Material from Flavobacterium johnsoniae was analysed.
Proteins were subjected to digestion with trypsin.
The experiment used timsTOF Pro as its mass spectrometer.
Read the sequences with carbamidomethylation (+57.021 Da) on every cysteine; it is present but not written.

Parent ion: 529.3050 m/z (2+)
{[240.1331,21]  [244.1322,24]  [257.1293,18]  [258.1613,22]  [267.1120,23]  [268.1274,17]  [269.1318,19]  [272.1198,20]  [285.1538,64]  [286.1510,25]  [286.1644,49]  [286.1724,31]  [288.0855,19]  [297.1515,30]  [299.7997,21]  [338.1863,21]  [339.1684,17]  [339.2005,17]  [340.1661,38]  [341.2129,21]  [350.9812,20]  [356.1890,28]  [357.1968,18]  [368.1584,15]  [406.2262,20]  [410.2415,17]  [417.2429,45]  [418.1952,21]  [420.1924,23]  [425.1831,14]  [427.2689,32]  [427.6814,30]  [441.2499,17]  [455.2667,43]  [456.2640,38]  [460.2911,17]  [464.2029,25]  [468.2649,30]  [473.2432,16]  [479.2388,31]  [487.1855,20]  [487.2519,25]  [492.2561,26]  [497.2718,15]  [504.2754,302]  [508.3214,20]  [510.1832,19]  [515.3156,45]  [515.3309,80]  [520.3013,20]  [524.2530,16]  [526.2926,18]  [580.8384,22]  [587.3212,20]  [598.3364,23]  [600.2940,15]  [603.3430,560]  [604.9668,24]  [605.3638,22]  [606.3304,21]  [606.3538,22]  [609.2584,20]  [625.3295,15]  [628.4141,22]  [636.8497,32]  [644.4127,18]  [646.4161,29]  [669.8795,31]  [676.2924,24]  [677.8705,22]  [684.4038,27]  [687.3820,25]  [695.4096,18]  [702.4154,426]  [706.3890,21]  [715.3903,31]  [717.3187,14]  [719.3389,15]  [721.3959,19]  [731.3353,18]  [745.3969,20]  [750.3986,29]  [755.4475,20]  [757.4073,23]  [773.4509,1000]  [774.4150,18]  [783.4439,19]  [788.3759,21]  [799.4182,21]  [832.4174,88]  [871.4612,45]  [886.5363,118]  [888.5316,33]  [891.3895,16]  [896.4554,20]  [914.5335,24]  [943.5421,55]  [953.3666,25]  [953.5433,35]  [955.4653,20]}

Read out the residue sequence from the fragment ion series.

The 2+ precursor ion, m/z 529.3050, has neutral mass 1056.595 Da.

The y ladder begins at 19.018 (water plus a proton) and is read from the C-terminus:
y 417.2429: +398.2251 = unidentified residues
y 504.2754: +87.0325 = S
y 603.3430: +99.0676 = V
y 702.4154: +99.0724 = V
y 773.4509: +71.0355 = A
y 886.5363: +113.0854 = L/I
y 943.5421: +57.0058 = G
Subtracting the last y ion from MH+: 114.06 = N

Stepping through the b ions from the N-terminus, beginning from a proton (1.007):
b 285.1538: +284.1465 = possibly F + H, or Q + R (order not shown)
b 356.1890: +71.0352 = A
b 455.2667: +99.0777 = V

Together the steps give NGLAVVS{398.2251}, with each open stretch written as its mass. L = Leu or Ile.

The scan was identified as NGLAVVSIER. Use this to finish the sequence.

398.2251: IER, 398.228 by calculation
Peptide mass: 1056.593 Da (calculated).

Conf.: 0.99
Fragment ions: 417.2429 is y3 | 504.2754 is y4 | 603.3430 is y5 | 702.4154 is y6 | 773.4509 is y7 | 886.5363 is y8 | 943.5421 is y9 | 285.1538 is b3 | 356.1890 is b4 | 455.2667 is b5 | 286.1510 is y2-H2O | 487.2519 is y4-NH3 | 684.4038 is y6-H2O | 755.4475 is y7-H2O | 268.1274 is b3-NH3 | 338.1863 is b4-H2O | 339.1684 is b4-NH3 | 520.3013 is parent-H2O²⁺ | 286.1724 is int. VVS